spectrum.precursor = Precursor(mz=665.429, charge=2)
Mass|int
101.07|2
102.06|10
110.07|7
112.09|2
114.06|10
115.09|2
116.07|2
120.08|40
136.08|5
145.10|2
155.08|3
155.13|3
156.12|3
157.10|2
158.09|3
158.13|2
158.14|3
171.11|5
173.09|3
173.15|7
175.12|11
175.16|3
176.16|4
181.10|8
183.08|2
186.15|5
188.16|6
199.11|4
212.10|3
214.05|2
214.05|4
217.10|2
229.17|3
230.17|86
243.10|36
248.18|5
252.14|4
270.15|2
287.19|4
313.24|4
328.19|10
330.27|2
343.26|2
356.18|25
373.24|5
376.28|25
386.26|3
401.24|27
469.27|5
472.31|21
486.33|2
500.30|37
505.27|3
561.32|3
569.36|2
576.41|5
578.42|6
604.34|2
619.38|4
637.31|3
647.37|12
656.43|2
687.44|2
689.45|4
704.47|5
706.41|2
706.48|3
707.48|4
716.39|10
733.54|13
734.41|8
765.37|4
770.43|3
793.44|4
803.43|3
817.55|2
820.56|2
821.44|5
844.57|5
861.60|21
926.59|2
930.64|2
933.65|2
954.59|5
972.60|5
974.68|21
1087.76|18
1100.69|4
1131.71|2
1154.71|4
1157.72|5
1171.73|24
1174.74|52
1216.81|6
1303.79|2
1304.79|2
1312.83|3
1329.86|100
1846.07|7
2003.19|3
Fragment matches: y1 = 376.28; y2 = 733.54; y3 = 861.60; y4 = 974.68; y5 = 1087.76; y6 = 1216.81; b1 = 114.06; b2 = 243.10; b3 = 356.18; b4 = 469.27; b6 = 954.59; y3-NH3 = 844.57; a3 = 328.19; a6 = 926.59; precursor-H2O++ = 656.43; precursor = 1329.86; Imm-Q = 101.07; Imm-E = 102.06; intact tag = 230.17
Leading candidate: (ac)-AELIQK(tmt)K(tmt) - 80% / (ac)-AEILQK(tmt)K(tmt) - 15%
The I/L forms fit the peaks equally well.
Observed mass: 1328.843 Da

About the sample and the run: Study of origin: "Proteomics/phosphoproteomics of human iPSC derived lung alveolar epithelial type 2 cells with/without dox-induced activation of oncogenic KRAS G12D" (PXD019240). The material is from Homo sapiens. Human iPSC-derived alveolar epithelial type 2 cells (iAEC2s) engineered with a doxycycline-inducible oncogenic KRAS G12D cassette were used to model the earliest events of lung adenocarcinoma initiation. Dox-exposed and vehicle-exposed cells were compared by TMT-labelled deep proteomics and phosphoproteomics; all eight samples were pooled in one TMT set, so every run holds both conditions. Sample conditions: strain: iPSC line with NKX2-1 GFP and SFTPC tdTomato reporters; material: iPSC-derived alveolar epithelial type 2 cells; genotype: doxycycline-inducible KRAS G12D in AAVS1; extract: whole proteome; tmt mix: doxycycline vs vehicle. enzyme=trypsin. Instrument | Q Exactive HF-X. Peaks come from MaxQuant's processed lists, in which most multiply charged fragments are given as 1+.